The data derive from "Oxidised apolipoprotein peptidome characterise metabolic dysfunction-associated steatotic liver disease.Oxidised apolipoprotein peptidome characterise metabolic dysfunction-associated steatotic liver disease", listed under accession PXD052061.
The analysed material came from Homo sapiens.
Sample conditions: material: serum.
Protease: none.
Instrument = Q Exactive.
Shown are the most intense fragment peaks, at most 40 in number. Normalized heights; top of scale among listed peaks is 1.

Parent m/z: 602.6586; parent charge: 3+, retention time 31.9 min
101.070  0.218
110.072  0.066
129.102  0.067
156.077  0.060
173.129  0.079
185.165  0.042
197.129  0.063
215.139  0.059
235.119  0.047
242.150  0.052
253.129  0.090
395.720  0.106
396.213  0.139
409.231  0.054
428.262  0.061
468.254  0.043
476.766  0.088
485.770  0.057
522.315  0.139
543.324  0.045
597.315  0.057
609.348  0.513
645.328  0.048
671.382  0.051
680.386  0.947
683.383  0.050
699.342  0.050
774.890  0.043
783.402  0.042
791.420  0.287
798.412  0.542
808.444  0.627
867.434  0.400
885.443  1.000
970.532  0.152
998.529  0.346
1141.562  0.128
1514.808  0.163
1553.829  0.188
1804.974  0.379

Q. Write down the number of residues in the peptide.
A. Peptide length = 16 residues.

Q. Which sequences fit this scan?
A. VLRENADSLQASLRPH (prob. 99%)

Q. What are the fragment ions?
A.
156.077,y1
253.129,y2
409.231,y3
522.315,y4
609.348,y5
680.386,y6
808.444,y7
683.383,b6
798.412,b7
885.443,b8
998.529,b9
1553.829,b14
235.119,y2-18
791.420,y7-17
395.720,y7-18(2+)
396.213,y7-17(2+)
867.434,b8-18
185.165,a2
970.532,a9
242.150,int. LQ
428.262,int. ASLR
101.070,immonium Q
110.072,immonium H

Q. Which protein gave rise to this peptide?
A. Apolipoprotein A-IV (APOA4, P06727), residues 167 to 182.

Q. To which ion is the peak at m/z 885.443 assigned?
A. mz=885.443; ion=b8; description=the first 8 residues (VLRENADS), charge 1+